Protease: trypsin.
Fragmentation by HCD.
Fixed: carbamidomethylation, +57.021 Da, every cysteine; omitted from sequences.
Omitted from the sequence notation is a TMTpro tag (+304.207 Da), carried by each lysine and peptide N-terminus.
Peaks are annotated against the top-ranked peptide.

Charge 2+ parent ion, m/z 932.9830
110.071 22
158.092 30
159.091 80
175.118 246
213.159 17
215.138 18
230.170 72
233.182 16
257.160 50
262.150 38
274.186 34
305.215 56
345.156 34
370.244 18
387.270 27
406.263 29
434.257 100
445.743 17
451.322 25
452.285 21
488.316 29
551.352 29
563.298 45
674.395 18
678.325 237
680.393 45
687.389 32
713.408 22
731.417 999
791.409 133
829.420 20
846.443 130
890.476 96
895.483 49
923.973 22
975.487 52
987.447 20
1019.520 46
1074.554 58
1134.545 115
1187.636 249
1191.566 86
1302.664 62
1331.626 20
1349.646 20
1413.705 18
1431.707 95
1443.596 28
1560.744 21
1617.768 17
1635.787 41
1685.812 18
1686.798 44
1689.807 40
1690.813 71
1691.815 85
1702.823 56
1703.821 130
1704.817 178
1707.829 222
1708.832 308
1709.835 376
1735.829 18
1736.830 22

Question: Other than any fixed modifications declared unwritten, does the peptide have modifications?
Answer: None.

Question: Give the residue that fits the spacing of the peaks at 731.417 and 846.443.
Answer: A difference of 115.026 is observed; it matches aspartate (D), residue mass 115.027.

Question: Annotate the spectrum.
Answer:
158.092: y1-NH3
159.091: Imm-W
175.118: y1
213.159: internal IV
215.138: internal TI
257.160: y2-NH3
274.186: y2
305.215: whole tag
345.156: internal GWT
370.244: y3-NH3
387.270: y3
406.263: a1
434.257: b1
488.316: y4
563.298: b2
674.395: y5
678.325: b3
713.408: y6-H2O
731.417: y6
791.409: b4
829.420: y7-NH3
846.443: y7
890.476: b5
923.973: p-H2O++
975.487: y8
1019.520: b6
1074.554: y9
1134.545: b7
1187.636: y10
1191.566: b8
1302.664: y11
1413.705: y12-H2O
1431.707: y12

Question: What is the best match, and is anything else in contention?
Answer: EEDIVEDGWTIVR (confident, 99%)

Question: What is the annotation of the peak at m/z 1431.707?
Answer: The annotation at m/z 1431.707 is y12, which stands for the last 12 residues (EDIVEDGWTIVR), charge 1+.

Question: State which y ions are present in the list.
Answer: y1, y2, y3, y4, y5, y6, y7, y8, y9, y10, y11 and y12.

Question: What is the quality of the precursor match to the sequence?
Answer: The m/z should be 932.9842 in theory, so the error is -1.3 ppm.

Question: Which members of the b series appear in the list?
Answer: b1, b2, b3, b4, b5, b6, b7 and b8.